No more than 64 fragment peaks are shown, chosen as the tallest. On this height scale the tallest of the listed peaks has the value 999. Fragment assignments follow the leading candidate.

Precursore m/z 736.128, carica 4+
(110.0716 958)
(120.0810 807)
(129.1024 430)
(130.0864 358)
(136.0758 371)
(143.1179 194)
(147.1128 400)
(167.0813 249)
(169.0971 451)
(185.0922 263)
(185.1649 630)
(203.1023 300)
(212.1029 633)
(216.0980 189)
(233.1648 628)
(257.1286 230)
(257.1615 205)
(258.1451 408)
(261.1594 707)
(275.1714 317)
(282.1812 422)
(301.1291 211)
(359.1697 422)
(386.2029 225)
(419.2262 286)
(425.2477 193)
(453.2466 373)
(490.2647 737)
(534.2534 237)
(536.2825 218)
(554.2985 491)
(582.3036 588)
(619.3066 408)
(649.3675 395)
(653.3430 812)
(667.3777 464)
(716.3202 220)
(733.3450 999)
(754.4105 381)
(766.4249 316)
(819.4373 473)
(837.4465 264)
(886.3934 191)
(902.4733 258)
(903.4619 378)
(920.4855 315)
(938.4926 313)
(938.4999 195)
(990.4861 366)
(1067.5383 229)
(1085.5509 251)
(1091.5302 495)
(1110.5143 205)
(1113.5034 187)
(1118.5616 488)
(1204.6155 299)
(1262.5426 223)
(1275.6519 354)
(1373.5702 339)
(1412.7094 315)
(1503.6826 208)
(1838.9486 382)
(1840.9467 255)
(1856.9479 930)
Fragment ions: 110.0716 imm. H; 129.1024 y1-H2O; 130.0864 y1-NH3; 136.0758 imm. Y; 147.1128 y1; 169.0971 internal-PA; 185.0922 b2-H2O; 203.1023 b2; 216.0980 internal-SQ; 257.1615 y2-H2O; 258.1451 y2-NH3; 275.1714 y2; 282.1812 internal-PAL; 301.1291 internal-YH; 386.2029 y3-NH3; 419.2262 b8-H2O++; 425.2477 a4; 453.2466 b4; 490.2647 y4; 536.2825 b5-H2O; 554.2985 b5; 582.3036 internal-PALYH; 619.3066 y5; 649.3675 b6-H2O; 653.3430 internal-PALYHA; 667.3777 b6; 716.3202 y6-NH3; 733.3450 y6; 754.4105 b7; 837.4465 b8-H2O; 903.4619 y8; 938.4926 b9-H2O; 990.4861 y9; 1067.5383 b10-H2O; 1085.5509 b10; 1091.5302 y10; 1204.6155 y11; 1275.6519 y12; 1412.7094 y13; 1838.9486 y17-H2O; 1856.9479 y17
Sequence: TTLHTLSTTEPALYHALTSGLNESQQK - 99%
PTMs: none
Calculated mass: 2940.4829 Da
Precursor neutral mass: 2940.483 Da
Order not shown by the fragments: L3-H4, T8-E10, P11-Y14, G20-L21, S24-Q25

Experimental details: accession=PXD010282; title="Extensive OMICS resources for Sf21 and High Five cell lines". Species listed for the study: Spodoptera frugiperda and Trichoplusia ni. Sample conditions: strain: Sf21; material: cells; extract: tryptic peptides, high pH reversed-phase prefractionated; method: MaxQuant Andromeda peak list, HCD FTMS. Proteins were cut into peptides with trypsin. Where isotope peaks gave a fragment's charge, it was converted to its singly charged m/z.